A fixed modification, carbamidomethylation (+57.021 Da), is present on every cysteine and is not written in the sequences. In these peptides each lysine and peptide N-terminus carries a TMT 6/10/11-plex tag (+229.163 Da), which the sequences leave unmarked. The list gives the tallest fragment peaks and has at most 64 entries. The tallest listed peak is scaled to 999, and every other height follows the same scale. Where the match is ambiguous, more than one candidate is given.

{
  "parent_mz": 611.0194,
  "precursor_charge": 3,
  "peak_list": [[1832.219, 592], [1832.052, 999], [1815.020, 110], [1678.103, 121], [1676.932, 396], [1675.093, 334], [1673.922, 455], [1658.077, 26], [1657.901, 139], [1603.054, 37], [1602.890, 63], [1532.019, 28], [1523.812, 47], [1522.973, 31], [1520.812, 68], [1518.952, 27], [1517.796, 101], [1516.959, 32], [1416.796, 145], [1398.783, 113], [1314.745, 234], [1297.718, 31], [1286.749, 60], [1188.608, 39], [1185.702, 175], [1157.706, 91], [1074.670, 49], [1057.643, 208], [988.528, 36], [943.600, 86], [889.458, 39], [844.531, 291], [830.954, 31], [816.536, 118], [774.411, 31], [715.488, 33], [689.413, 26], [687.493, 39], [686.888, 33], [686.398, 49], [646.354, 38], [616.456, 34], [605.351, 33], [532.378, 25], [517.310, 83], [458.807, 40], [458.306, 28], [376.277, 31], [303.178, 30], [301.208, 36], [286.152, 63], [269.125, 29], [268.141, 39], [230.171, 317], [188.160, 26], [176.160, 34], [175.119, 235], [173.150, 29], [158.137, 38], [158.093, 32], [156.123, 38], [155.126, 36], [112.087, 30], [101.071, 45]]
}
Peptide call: GKAEVNQETIQR
ID confidence: confident
Backbone bonds with an ion: 8 of 11
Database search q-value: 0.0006
From protein: SS18-like protein 2 (SS18L2, Q9UHA2)
Protein positions: 12-23
Protein's organism: Homo sapiens
Precursor neutral mass: 1830.036 Da
Order not shown by the fragments: G1-A3, T9-I10
Ions assigned:
m/z 175.12: y1
m/z 303.18: y2
m/z 517.31: y4
m/z 646.35: y5
m/z 774.41: y6
m/z 715.49: b3
m/z 844.53: b4
m/z 943.60: b5
m/z 1057.64: b6
m/z 1185.70: b7
m/z 1314.75: b8
m/z 158.09: y1-NH3
m/z 286.15: y2-NH3
m/z 1297.72: b8-NH3
m/z 616.46: a2
m/z 687.49: a3
m/z 816.54: a4
m/z 1157.71: a7
m/z 1286.75: a8
m/z 605.35: precursor-NH3+++
m/z 101.07: imm Q
m/z 112.09: imm R-NH3
m/z 230.17: intact tag

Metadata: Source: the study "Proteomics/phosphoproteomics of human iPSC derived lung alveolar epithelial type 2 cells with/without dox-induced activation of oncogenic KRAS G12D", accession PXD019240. Source organism: Homo sapiens. Experimental condition: strain: iPSC line with NKX2-1 GFP and SFTPC tdTomato reporters; material: iPSC-derived alveolar epithelial type 2 cells; genotype: doxycycline-inducible KRAS G12D in AAVS1; extract: whole proteome; tmt mix: doxycycline vs vehicle. The proteins underwent trypsin digestion. The instrument in this experiment was Q Exactive HF-X. The software merged each recognised isotope cluster into one peak at charge 1.